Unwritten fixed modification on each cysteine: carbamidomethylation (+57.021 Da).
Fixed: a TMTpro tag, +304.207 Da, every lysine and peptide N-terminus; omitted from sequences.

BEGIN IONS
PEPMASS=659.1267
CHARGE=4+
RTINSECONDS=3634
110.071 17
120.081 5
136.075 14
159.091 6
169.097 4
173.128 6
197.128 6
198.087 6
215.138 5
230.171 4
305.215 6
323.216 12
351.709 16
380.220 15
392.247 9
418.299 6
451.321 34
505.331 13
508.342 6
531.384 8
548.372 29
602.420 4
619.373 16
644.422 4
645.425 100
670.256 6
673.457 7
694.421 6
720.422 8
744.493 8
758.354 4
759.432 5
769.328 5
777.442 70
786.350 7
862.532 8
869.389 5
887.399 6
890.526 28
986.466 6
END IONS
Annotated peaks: 451.321 is y1 +K | 548.372 is y2 +P | 645.425 is y3 +P | 323.216 is y3^2 | 744.493 is y4 +V | 392.247 is b1 +S | 505.331 is b2 +L | 619.373 is b3 +N | 720.422 is b4 +T | 777.442 is b5 +G | 890.526 is b6 +I | 759.432 is b5-H2O | 862.532 is a6 | 197.128 is internal VP | 215.138 is internal IT | 110.071 is imm(H) | 136.075 is imm(Y) | 305.215 is whole tag
Proposed peptide: SLNTGIITVQNYGSHVPPK 0.99
Elemental formula: C106[13C]14H195N27[15N]4O34; Error: -2.2 ppm; Explained intensity: 73%; Source protein: Disintegrin and metalloproteinase domain-containing protein 10 (ADAM10, O14672); Location: 357-375

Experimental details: Taxon: Homo sapiens. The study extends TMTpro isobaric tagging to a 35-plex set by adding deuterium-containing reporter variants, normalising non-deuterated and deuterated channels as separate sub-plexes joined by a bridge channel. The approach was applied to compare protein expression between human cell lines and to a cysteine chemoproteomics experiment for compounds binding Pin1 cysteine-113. Recorded for this sample: material: cells. Protease: trypsin. Peptides were fragmented with HCD.